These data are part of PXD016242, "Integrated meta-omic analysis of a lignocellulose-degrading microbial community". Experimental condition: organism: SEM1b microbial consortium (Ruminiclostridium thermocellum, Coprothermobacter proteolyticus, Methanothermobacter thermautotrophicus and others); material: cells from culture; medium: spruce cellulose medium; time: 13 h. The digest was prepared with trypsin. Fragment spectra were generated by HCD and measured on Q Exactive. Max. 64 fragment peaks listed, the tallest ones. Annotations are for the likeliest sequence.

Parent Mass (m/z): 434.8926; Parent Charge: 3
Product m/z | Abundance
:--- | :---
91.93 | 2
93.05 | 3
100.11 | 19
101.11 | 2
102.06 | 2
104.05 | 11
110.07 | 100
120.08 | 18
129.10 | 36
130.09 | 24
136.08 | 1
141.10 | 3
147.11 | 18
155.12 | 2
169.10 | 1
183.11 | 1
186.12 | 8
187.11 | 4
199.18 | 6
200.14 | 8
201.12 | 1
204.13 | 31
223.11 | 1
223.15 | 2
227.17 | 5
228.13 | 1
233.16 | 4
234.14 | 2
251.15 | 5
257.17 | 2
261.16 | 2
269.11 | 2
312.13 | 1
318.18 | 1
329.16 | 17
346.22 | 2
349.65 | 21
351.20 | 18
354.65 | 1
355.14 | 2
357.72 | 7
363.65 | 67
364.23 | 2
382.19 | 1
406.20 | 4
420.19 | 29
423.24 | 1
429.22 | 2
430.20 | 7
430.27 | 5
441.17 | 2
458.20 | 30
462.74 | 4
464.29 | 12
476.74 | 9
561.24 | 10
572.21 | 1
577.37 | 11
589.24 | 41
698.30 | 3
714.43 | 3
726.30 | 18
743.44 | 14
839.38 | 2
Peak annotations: 110.07 = imm. H | 363.65 = b6(2+) | 589.24 = b5 | 129.10 = y1-H2O | 204.13 = y2 | 458.20 = b4 | 420.19 = b7(2+) | 130.09 = y1-NH3 | 351.20 = y3 | 120.08 = imm. F | 726.30 = b6 | 147.11 = y1 | 329.16 = b3 | 464.29 = y4 | 104.05 = imm. M | 577.37 = y5 | 561.24 = a5 | 476.74 = b8(2+) | 186.12 = y2-H2O | 357.72 = y6(2+) | 430.20 = a4 | 199.18 = internal LL-CO | 227.17 = internal LL | 251.15 = internal HL | 187.11 = y2-NH3 | 233.16 = internal LF-CO | 698.30 = a6 | 714.43 = y6 | 261.16 = internal LF | 441.17 = b4-NH3 | 102.06 = imm. E | 223.15 = internal HL-CO | 839.38 = b7 | 355.14 = b6-NH3(2+) | 101.11 = imm. K | 269.11 = internal MH | 364.23 = internal HLL | 429.22 = prec-NH3(3+) | 572.21 = b5-NH3 | 312.13 = b3-NH3 | 423.24 = y7(2+) | 354.65 = b6-H2O(2+) | 382.19 = internal MHL | 318.18 = internal LFG
Putative IDs:
- RGDEMHLLFGK | 99%
Elemental formula: C57H91N17O16S | Explained intensity: 86% | Cleavages seen: 8 of 10 | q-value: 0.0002 | Taxon: Acetivibrio thermocellus | Measured neutral mass: 1301.656 Da | Stretches of unproven order: R1-D3